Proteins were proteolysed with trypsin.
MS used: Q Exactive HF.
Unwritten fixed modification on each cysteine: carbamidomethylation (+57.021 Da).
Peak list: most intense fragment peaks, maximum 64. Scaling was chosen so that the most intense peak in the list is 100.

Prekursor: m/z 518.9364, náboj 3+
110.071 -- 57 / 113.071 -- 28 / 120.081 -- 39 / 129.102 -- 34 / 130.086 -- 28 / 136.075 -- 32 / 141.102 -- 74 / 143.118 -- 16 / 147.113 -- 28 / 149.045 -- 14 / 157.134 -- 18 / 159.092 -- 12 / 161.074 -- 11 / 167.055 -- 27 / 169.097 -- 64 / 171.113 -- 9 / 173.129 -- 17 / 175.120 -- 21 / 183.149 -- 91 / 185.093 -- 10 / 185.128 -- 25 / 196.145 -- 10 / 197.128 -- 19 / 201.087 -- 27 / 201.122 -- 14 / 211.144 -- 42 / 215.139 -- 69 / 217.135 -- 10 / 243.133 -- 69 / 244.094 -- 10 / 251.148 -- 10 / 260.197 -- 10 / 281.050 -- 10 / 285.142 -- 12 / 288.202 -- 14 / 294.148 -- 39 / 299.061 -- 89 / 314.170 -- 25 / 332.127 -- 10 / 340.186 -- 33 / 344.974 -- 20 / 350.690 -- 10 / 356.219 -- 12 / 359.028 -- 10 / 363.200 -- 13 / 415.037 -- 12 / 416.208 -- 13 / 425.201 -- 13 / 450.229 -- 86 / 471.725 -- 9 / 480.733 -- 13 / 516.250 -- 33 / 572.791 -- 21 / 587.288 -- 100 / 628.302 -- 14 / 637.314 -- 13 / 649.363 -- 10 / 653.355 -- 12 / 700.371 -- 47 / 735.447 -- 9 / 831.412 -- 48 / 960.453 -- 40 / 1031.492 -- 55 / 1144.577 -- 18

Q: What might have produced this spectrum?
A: APLELAEMLHSTSR
Match confidence: 0.99

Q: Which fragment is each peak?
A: 110.071 (imm H) | 141.102 (a2) | 157.134 (int LA-CO) | 169.097 (b2) | 175.120 (y1) | 183.149 (int PL-CO) | 185.128 (int LA) | 201.087 (int AE) | 211.144 (int PL) | 215.139 (int LE-CO) | 243.133 (int LE) | 251.148 (int LH) | 285.142 (y5-H2O^2) | 294.148 (y5^2) | 314.170 (int ELA) | 332.127 (int AEM) | 340.186 (int PLE) | 350.690 (y6^2) | 356.219 (int LEL) | 363.200 (y3) | 416.208 (y7^2) | 450.229 (y4) | 471.725 (y8-H2O^2) | 480.733 (y8^2) | 516.250 (y9^2) | 572.791 (y10^2) | 587.288 (y5) | 628.302 (y11-H2O^2) | 637.314 (y11^2) | 700.371 (y6) | 831.412 (y7) | 960.453 (y8) | 1031.492 (y9) | 1144.577 (y10)

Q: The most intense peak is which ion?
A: The m/z 587.288 peak is y5, meaning the last 5 residues (HSTSR), charge 1+.

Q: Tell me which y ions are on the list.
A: y1, y3, y4, y5, y6, y7, y8, y9, y10 and y11.